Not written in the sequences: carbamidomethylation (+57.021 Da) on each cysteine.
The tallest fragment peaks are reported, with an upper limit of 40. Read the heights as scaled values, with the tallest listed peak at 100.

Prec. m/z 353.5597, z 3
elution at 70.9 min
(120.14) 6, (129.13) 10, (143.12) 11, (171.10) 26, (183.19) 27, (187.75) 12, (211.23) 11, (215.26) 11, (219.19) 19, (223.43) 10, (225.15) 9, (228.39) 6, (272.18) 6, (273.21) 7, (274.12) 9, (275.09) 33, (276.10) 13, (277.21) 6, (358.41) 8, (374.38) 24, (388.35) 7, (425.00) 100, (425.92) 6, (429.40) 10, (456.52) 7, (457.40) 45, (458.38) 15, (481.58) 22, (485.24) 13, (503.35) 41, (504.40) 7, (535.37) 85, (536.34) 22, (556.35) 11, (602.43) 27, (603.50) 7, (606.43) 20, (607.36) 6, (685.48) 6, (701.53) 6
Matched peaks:
y2 +KK	275.09
y3 +V	374.38
y3^2	187.75
y4 +E	503.35
y5 +V	602.43
y6 +V	701.53
y7^2 +F	425.00
y8^2 +I	481.58
b2 +PI	211.23
b5 +FVV	556.35
b6 +E	685.48
y1-H2O	129.13
a2	183.19
imm(F)	120.14
y4 isotope	504.40
y5 isotope	603.50
Likeliest peptide: PIFVVEVKK (firm)
Mods: none; Explained intensity: 48%; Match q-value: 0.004; From protein: Restriction endonuclease type I HsdR N-terminal domain-containing protein (Bd2673, Q6MJU5); Position in protein: 82-90; Protein's organism: Bdellovibrio bacteriovorus; Observed mass: 1057.657 Da; Residues whose order the peaks leave open: none

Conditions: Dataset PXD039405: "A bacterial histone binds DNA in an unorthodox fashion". Sample conditions: organism: Bdellovibrio bacteriovorus; material: cells; extract: sucrose gradient top fraction (soluble cytosolic proteins); method: LTQ Orbitrap Velos, CID, 120 min stepped gradient. Proteolytic enzyme: trypsin. Fragmentation used: CID. The fragment scans are low resolution (about ±0.5 m/z).